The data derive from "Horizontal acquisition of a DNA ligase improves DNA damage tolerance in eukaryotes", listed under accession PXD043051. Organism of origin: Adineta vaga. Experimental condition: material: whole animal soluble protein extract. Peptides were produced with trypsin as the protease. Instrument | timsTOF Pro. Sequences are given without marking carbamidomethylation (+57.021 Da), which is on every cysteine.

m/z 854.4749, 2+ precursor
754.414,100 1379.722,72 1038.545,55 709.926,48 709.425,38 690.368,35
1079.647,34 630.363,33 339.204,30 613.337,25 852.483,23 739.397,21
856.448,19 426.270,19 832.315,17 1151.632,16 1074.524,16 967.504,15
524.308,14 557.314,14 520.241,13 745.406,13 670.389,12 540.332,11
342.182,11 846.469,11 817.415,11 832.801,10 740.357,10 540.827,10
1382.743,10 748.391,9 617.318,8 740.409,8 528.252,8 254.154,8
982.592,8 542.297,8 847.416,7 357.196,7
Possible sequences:
1. TVKPMIADLNTYLTK	confident
Formula: C77H130N18O23S
Monoisotopic mass: 1706.9277 Da
Precursor error: +4.4 ppm
Share of listed intensity explained: 53%
Cleavages seen: 10 of 14
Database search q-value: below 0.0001
Neutral mass: 1706.935 Da
Residues whose order the peaks leave open: T1-V2, Y12-K15
Explained peaks: 342.182 = int PMI | 357.196 = int KPM | 426.270 = b4 | 524.308 = y4 | 528.252 = int PMIAD | 542.297 = b10(2+) | 557.314 = b5 | 670.389 = b6 | 690.368 = y12(2+) | 739.397 = y6 | 745.406 = y13-H2O(2+) | 754.414 = y13(2+) | 852.483 = y7 | 967.504 = y8 | 1038.545 = y9 | 1151.632 = y10 | 1379.722 = y12